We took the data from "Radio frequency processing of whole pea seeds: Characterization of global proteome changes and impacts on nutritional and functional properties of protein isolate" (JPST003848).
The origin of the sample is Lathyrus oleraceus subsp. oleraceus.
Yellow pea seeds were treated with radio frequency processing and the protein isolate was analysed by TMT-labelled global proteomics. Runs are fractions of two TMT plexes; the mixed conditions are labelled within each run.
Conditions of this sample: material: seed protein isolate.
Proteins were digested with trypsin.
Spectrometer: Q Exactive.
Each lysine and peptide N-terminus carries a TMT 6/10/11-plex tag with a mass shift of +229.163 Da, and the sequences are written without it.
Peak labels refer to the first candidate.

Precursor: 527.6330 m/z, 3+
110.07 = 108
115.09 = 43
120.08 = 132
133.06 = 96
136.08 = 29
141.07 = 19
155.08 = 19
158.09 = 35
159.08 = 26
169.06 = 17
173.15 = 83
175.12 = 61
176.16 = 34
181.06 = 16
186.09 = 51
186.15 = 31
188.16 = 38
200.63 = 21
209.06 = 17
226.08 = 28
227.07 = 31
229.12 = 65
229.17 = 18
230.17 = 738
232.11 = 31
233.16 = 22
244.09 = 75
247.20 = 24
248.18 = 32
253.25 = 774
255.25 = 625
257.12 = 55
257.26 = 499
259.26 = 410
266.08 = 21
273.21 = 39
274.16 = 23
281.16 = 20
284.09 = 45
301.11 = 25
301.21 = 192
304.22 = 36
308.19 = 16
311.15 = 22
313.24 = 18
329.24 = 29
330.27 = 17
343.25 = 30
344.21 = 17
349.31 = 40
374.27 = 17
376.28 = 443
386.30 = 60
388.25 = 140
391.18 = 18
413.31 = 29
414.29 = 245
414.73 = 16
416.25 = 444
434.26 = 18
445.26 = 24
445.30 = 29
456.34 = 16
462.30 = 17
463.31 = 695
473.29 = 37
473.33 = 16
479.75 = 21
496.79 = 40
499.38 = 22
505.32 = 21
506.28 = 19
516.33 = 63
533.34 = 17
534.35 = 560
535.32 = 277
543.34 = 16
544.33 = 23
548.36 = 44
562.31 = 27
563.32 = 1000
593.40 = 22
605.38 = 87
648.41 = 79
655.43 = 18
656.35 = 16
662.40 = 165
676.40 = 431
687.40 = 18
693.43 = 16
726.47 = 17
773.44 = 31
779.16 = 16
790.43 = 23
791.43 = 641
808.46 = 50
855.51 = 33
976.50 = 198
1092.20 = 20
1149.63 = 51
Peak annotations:
376.28  y1
463.31  y2
534.35  y3
605.38  y4
662.40  y5
416.25  b1
563.32  b2
676.40  b3
791.43  b4
976.50  b6
445.30  y2-H2O
516.33  y3-H2O
773.44  y6-NH3
388.25  a1
648.41  a3
141.07  internal AS-H2O
158.09  internal QG-CO
159.08  internal AS
186.09  internal QG
229.12  internal LD
244.09  internal DQ
257.12  internal QGA
301.11  internal DQG
120.08  imm. F
230.17  cleaved tag
Suggested sequence: WFLDQGAASK [near certain]
Mods: only the fixed ones
Elemental formula: C68[13C]8H115N15[15N]2O19
Intensity explained: 55%
Bond coverage: 9 of 9
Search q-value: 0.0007
Taxon: Pisum sativum
Observed mass: 1579.877 Da